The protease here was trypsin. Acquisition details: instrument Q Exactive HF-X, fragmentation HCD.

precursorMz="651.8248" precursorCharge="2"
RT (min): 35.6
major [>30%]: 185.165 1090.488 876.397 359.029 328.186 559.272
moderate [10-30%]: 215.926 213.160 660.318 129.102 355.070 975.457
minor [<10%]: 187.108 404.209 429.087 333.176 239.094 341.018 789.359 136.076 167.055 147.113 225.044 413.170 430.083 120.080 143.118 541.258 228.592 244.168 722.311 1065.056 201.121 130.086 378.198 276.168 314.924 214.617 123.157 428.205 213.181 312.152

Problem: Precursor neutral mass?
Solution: 1301.635 Da, from (m/z − 1.00728) × 2.

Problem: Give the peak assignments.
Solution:
y1-H2O	129.10
y1-NH3	130.09
y1	147.11
a2	185.17
int. VS	187.11
b2	213.16
b3	328.19
y3	333.18
y5-H2O	541.26
y5	559.27
y6	660.32
y7	789.36
y8	876.40
y9	975.46
y10	1090.49

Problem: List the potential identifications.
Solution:
#1 VIDVSETPEGEK, 99%

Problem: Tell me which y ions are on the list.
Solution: y1, y3, y5, y6, y7, y8, y9 and y10.

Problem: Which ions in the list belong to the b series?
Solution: b2 and b3.

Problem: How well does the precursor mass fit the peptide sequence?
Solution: 0.0 ppm, based on a calculated m/z of 651.8248.

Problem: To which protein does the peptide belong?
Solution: Replication factor C subunit 1 (RFC1, P38630), residues 57 to 68.